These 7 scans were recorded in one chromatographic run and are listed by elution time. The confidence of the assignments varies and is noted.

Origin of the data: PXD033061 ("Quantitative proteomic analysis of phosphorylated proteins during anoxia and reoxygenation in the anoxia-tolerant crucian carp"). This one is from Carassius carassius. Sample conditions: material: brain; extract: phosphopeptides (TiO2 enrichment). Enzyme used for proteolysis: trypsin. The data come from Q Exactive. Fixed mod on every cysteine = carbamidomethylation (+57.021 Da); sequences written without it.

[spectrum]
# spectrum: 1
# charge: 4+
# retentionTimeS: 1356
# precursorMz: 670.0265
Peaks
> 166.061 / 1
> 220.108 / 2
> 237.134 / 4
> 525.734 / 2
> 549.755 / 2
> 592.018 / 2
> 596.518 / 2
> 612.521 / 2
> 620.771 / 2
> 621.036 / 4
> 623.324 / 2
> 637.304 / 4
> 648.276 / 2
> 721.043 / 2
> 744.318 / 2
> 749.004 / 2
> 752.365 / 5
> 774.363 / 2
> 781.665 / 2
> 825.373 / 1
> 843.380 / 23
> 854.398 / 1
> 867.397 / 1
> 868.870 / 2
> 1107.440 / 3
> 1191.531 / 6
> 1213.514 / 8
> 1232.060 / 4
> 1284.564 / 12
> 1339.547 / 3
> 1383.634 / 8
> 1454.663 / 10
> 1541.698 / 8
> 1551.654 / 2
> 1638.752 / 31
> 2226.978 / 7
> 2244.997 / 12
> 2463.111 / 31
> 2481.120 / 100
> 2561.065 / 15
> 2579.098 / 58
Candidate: VHERDHS[Phospho]PSAVAYNS[Phospho]DEERYR - 99%
Formula: C105H159N35O44P2 | Precursor error: +0.5 ppm | Measured neutral mass: 2676.077 Da
Ion assignments: 237.134 -> b2 | 525.734 -> y8-H3PO4++ | 549.755 -> b10-H3PO4++ | 623.324 -> y4 | 637.304 -> b5 | 648.276 -> b11++ | 752.365 -> y5 | 774.363 -> b6 | 843.380 -> b7-H3PO4 | 867.397 -> y6 | 868.870 -> y14++ | 1107.440 -> b9-H2O | 1213.514 -> y9-H3PO4 | 1284.564 -> y10-H3PO4 | 1383.634 -> y11-H3PO4 | 1454.663 -> y12-H3PO4 | 1541.698 -> y13-H3PO4 | 1638.752 -> y14-H3PO4

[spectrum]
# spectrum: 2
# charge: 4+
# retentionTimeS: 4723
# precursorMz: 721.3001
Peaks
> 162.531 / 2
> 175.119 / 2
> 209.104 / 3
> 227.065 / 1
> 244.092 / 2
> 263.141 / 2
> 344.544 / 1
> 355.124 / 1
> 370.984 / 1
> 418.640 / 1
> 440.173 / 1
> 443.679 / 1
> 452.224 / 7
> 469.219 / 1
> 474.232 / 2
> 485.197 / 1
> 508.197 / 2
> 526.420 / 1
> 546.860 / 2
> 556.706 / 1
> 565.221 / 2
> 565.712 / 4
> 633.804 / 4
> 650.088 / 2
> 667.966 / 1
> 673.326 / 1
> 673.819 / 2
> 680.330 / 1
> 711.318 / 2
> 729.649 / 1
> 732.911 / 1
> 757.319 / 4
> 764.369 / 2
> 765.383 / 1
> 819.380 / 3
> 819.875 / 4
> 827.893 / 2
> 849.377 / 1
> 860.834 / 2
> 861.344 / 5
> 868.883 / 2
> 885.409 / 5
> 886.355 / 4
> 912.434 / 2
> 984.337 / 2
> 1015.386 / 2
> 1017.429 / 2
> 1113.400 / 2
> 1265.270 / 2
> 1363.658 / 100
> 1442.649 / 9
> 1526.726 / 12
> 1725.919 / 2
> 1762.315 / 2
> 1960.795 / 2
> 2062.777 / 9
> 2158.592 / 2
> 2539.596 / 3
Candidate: DTERGS[Phospho]EEEDQYPSLDRDLDYNR - 70%; alternatively DT[Phospho]ERGSEEEDQYPSLDRDLDYNR - 20%
The site of the modification is ambiguous.
Measured neutral mass: 2881.171 Da
Ion assignments (top candidate): 175.119 -> y1 | 244.092 -> int DQ | 443.679 -> b8-H3PO4++ | 452.224 -> y3 | 485.197 -> b4-NH3 | 508.197 -> b9-H3PO4++ | 565.712 -> b10-H3PO4++ | 633.804 -> y10++ | 673.326 -> y11-H2O++ | 673.819 -> y11-NH3++ | 680.330 -> y5 | 757.319 -> b7-H3PO4 | 819.380 -> y13-NH3++ | 819.875 -> y13-NH3++ 13C | 827.893 -> y13++ | 885.409 -> y14++ | 886.355 -> b8-H3PO4 | 984.337 -> b8 | 1015.386 -> b9-H3PO4 | 1363.658 -> y11 | 1526.726 -> y12

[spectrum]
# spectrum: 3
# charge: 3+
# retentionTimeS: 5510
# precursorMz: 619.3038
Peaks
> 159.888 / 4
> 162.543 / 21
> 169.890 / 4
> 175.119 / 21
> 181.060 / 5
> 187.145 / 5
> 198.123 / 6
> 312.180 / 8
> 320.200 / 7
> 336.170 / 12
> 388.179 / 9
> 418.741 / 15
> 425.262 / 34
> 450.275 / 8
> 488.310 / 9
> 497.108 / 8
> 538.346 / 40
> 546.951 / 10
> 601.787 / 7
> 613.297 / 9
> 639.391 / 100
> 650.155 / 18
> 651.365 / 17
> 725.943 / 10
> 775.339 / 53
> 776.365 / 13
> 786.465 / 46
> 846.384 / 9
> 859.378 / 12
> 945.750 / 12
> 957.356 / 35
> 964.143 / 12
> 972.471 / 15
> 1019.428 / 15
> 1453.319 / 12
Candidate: S[Phospho]KSQTTEDLFTIIHR - 85%; alternatively SKS[Phospho]QTTEDLFTIIHR - 10%
The site of the modification is ambiguous.
Formula: C77H127N22O29P | Precursor error: +1.0 ppm | Measured neutral mass: 1854.890 Da
Ion assignments (top candidate): 175.119 -> y1 | 198.123 -> b2-H3PO4 | 312.180 -> y2 | 320.200 -> y5++ | 425.262 -> y3 | 450.275 -> y7++ | 538.346 -> y4 | 613.297 -> precursor-H2O+++ | 639.391 -> y5 | 786.465 -> y6 | 859.378 -> b8-H3PO4 | 957.356 -> b8 | 972.471 -> b9-H3PO4

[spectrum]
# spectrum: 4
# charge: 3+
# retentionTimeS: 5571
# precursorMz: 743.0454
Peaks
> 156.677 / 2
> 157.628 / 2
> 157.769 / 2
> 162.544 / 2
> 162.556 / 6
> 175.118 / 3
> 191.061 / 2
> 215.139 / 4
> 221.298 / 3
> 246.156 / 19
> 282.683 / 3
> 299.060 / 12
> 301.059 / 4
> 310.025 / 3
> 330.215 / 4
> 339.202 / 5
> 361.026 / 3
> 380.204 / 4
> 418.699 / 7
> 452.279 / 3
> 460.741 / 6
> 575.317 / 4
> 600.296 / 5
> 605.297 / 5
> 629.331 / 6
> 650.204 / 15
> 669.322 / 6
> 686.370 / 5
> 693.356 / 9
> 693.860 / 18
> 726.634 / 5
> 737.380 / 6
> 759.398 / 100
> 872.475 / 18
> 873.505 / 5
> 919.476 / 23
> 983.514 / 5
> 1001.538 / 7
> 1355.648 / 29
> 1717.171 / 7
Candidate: ELSNRHS[Phospho]LPLQLPSTLDAR - 80%; alternatively ELS[Phospho]NRHSLPLQLPSTLDAR - 10%
The site of the modification is ambiguous.
Measured neutral mass: 2226.114 Da
Ion assignments (top candidate): 175.118 -> y1 | 215.139 -> a2 | 246.156 -> y2 | 339.202 -> int PLQ | 380.204 -> y7++ | 575.317 -> y5 | 605.297 -> b10-H2O++ | 629.331 -> b11-H3PO4++ | 669.322 -> b11-H2O++ | 737.380 -> b6 | 759.398 -> y7 | 872.475 -> y8 | 919.476 -> b8-H3PO4 | 983.514 -> y9-NH3 | 1355.648 -> b11

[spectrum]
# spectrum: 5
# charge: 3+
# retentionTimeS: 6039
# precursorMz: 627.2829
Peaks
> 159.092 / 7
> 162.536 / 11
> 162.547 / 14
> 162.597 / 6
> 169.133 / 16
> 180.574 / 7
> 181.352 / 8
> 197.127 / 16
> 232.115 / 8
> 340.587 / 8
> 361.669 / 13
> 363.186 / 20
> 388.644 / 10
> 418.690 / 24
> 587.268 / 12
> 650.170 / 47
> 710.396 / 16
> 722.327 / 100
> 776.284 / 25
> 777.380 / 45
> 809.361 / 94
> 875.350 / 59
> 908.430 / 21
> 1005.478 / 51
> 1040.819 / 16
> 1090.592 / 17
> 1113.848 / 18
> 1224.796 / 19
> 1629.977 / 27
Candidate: RHS[Phospho]WEVPVSPFDMGR - 90%
Formula: C80H119N24O25PS | Precursor error: +1.7 ppm | Measured neutral mass: 1878.827 Da
Ion assignments: 159.092 -> imm W | 169.133 -> int VP-CO | 197.127 -> int VP | 361.669 -> y6++ | 363.186 -> y3 | 388.644 -> b5++ | 722.327 -> y6 | 776.284 -> b5 | 777.380 -> b6-H3PO4 | 809.361 -> y7 | 875.350 -> b6 | 908.430 -> y8 | 1005.478 -> y9

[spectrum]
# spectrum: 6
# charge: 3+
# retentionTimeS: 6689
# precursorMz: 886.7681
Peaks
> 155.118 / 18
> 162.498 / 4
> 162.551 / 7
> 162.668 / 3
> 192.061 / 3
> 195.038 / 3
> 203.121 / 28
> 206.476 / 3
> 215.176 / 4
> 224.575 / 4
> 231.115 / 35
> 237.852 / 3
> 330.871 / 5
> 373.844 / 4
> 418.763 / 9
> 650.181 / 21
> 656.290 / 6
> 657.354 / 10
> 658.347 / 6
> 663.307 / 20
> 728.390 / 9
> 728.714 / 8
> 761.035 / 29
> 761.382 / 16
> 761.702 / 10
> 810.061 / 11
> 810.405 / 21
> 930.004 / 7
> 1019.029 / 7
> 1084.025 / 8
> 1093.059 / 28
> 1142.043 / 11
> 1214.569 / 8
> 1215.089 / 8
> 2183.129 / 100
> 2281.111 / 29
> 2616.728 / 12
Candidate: VMFPGIEEHPVLKELDS[Phospho]PANVEK - 60%
Measured neutral mass: 2657.282 Da
Ion assignments: 203.121 -> a2 | 231.115 -> b2 | 657.354 -> y6 | 663.307 -> int PGIEEH | 761.035 -> y20+++ | 761.382 -> y13++ | 810.061 -> y21+++ | 1084.025 -> y19-NH3++ | 1214.569 -> y21++ | 2183.129 -> y20-H3PO4 | 2281.111 -> y20

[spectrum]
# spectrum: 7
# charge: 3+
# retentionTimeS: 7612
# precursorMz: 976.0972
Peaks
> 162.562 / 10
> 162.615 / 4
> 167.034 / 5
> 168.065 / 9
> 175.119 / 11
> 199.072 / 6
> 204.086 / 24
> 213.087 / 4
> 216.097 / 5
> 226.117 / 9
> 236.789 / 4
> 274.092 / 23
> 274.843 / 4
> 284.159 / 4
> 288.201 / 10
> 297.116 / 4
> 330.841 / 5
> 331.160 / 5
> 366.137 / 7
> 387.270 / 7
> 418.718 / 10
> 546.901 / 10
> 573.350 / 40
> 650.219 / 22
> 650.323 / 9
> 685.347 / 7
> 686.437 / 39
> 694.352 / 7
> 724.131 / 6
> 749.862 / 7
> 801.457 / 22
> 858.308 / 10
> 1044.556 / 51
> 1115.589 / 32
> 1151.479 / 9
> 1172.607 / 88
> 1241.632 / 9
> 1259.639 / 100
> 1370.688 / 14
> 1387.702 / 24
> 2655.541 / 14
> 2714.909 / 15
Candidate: GSVSS[Phospho]PHGS[Phospho]PTLSGQQSGANEDIWVLR - 75%; alternatively GSVSS[Phospho]PHGSPTLS[Phospho]GQQSGANEDIWVLR - 10%
The site of the modification is ambiguous.
Measured neutral mass: 2925.270 Da
Ion assignments (top candidate): 175.119 -> y1 | 216.097 -> int QS | 226.117 -> b3-H2O | 288.201 -> y2 | 331.160 -> b4 | 387.270 -> y3 | 573.350 -> y4 | 685.347 -> y12-H2O++ | 686.437 -> y5 | 694.352 -> y12++ | 749.862 -> y13-NH3++ | 801.457 -> y6 | 858.308 -> b9-H3PO4 | 1044.556 -> y8 | 1115.589 -> y9 | 1172.607 -> y10 | 1241.632 -> y11-H2O | 1259.639 -> y11 | 1370.688 -> y12-NH3 | 1387.702 -> y12